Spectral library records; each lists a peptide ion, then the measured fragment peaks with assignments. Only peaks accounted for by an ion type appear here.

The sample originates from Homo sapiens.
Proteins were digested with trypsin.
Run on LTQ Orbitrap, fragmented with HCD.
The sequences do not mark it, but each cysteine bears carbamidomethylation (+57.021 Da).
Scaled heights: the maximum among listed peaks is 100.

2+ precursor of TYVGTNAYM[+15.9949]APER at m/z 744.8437
136.076=10.8 = immonium Y; 175.120=9.8 = y1; 237.125=100.0 = a2; 265.120=72.9 = b2; 401.218=17.7 = y3; 472.253=14.4 = y4;
504.254=7.4 = b5-H2O; 554.256=8.1 = y10-H2O++; 554.751=8.5 = y10-NH3++; 604.285=13.6 = y11-NH3++; 619.289=18.7 = y5; 718.357=12.4 = y6-CH4SO;
782.354=33.8 = y6; 789.393=11.3 = y7-CH4SO; 853.388=26.7 = y7; 967.439=25.3 = y8; 1061.511=37.9 = y10-CH4SO; 1068.495=13.7 = y9;
1107.505=9.3 = y10-H2O; 1125.505=72.6 = y10; 1160.573=14.8 = y11-CH4SO; 1224.573=20.8 = y11; 1225.579=20.9 = y11 isotope
Confidence: very high, 99%

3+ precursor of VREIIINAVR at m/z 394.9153
120.082=33.4 = b2-NH3++; 158.093=13.5 = y1-NH3; 175.120=72.3 = y1; 345.226=19.7 = y3; 385.222=41.3 = b3; 459.270=100.0 = y4;
470.311=29.8 = a4; 498.308=79.3 = b4; 555.325=24.5 = y5-NH3; 572.357=26.2 = y5; 583.397=42.9 = a5; 611.394=90.4 = b5
Confidence: very high, 99%

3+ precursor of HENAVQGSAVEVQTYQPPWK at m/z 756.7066
136.076=14.5 = immonium Y; 438.703=17.8 = b9-H2O++; 527.301=100.0 = y4; 551.254=18.4 = b5; 679.312=12.1 = b6; 818.419=17.3 = y6;
823.382=13.4 = b8; 894.412=35.7 = b9; 919.470=36.7 = y7; 993.460=21.3 = b10; 1047.531=22.1 = y8; 1122.526=41.0 = b11
Confidence: very high, 99%

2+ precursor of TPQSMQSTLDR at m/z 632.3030
171.113=28.3 = a2; 175.120=16.9 = y1; 226.120=16.9 = internal-PQ; 524.257=27.5 = y9-H2O++; 524.749=20.3 = y9-NH3++; 572.767=19.1 = y10-H2O++;
581.781=85.6 = y10++; 591.315=38.6 = y5; 623.799=44.4 = parent-NH3++; 719.370=33.3 = y6; 850.416=33.9 = y7; 937.443=100.0 = y8;
1048.479=24.1 = y9-NH3; 1065.511=60.6 = y9
Confidence: very high, 99%